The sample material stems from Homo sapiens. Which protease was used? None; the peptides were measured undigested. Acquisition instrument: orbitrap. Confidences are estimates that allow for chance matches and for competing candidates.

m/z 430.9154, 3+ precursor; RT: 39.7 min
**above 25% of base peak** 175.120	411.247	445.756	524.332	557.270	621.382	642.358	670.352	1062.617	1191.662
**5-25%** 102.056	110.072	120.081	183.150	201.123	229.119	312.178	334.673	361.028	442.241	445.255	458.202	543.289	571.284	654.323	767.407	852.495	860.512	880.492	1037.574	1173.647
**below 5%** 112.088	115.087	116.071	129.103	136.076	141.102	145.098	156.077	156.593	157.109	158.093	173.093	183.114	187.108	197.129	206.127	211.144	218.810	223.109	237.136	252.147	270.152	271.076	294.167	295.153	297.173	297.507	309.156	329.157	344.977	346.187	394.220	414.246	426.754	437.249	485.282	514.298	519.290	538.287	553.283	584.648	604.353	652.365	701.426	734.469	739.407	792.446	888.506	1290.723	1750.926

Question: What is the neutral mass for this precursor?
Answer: Take the m/z, subtract 1.00728, multiply what remains by 3, and you get 1289.724 Da.

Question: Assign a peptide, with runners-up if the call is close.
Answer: VEGRDIPIVHR
How sure: 99%

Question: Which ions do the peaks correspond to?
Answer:
102.06	imm. E
110.07	imm. H
112.09	imm. R-NH3
156.59	y2 2+
157.11	y1-H2O
158.09	y1-NH3
175.12	y1
183.15	int(IP-CO)
201.12	a2
206.13	y3 2+
211.14	int(IP)
229.12	b2
237.14	int(VH)
294.17	y2-H2O
295.15	y2-NH3
312.18	y2
329.16	int(GRD)
394.22	y3-NH3
411.25	y3
414.25	a4
442.24	b4
458.20	int(EGRD)
524.33	y4
557.27	b5
604.35	y5-NH3
621.38	y5
642.36	a6
670.35	b6
734.47	y6
739.41	a7
767.41	b7
852.50	a8
880.49	b8
1062.62	y9
1173.65	y10-H2O
1191.66	y10
1290.72	parent

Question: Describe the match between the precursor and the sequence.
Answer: Error +3.1 ppm vs. calculated m/z 430.9141.

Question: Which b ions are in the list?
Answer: b2, b4, b5, b6, b7 and b8.